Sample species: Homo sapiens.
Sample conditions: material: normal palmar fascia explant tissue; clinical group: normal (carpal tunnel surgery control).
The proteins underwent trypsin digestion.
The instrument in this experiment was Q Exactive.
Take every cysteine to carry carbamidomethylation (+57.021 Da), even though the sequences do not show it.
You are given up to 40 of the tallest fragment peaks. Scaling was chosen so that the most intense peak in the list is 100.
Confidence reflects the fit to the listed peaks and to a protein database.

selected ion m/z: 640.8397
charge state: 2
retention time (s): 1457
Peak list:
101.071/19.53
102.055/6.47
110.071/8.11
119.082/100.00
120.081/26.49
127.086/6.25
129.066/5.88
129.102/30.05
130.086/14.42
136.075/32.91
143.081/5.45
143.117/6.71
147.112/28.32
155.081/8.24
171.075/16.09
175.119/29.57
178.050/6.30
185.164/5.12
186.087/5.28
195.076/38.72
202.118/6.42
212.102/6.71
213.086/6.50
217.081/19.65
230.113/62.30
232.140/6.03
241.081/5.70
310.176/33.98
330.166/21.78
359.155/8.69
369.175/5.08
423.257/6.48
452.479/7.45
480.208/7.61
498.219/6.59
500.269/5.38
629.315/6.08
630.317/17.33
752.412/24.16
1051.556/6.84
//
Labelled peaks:
230.11,b2
310.18,y2
136.08,Y immonium
129.10,y1-H2O
147.11,y1
752.41,y6
330.17,internal SEL
101.07,Q immonium
130.09,y1-NH3
359.16,b3
1051.56,y9
212.10,b2-H2O
213.09,b2-NH3
423.26,y3
102.06,E immonium
202.12,a2
Top candidate: TQEAVSELIYK
Certainty: almost certain, 99%
PTMs: none | Elemental formula: C57H93N13O20 | Theoretical neutral mass: 1279.6660 Da | Mass error: -0.9 ppm | Intensity explained: 47% | Bonds covered: 6 of 10 | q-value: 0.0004 | Source protein: Nebulin (NEB, P20929) | Location: 6748-6758 | Protein's organism: Homo sapiens | Order not shown by the fragments: T1-Q2, A4-V5, S6-L8